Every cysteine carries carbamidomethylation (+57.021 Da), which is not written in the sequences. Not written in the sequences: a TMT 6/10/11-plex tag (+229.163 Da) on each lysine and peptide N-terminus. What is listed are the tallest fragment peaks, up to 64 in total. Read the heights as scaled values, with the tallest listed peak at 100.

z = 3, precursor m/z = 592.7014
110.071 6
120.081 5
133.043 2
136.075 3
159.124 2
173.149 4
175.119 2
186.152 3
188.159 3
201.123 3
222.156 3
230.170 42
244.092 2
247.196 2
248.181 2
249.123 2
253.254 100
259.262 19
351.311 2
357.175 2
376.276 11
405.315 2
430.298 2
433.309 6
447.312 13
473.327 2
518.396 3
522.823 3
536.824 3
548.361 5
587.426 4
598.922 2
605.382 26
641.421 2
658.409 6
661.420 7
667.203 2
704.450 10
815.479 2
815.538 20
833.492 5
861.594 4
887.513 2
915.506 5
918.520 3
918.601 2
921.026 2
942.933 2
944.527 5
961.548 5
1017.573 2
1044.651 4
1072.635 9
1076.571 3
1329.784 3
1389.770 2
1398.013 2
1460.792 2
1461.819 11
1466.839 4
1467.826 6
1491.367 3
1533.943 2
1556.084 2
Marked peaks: 376.276 -> y1, 447.312 -> y2, 548.361 -> y3, 605.382 -> y4, 704.450 -> y5, 833.492 -> y6, 961.548 -> y7, 1076.571 -> y8, 587.426 -> b1, 815.538 -> b3, 1072.635 -> b5, 536.824 -> b5 2+, 1329.784 -> b8, 815.479 -> y6-H2O, 944.527 -> y7-NH3, 1044.651 -> a5, 357.175 -> internal-IDQ, 230.170 -> tag ion
Candidate: KIDQEVGTAK
Est. probability: 99%
Modifications: only the fixed ones; Error: +3.5 ppm; Backbone bonds with an ion: 9 of 9; From protein: Charged multivesicular body protein 4 (MGAL_10B035934, A0A8B6C563); Protein's organism: Mytilus galloprovincialis; Precursor neutral mass: 1775.082 Da

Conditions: Sample organism: Mytilus galloprovincialis. Sample details: run type: fraction series; material: hemocytes; tmt mix: 5 control and 5 Vibrio splendidus infected pools; fraction: high pH fraction 5. Peptides were generated by digestion with trypsin. Tandem mass spectra were obtained on LTQ Orbitrap Elite.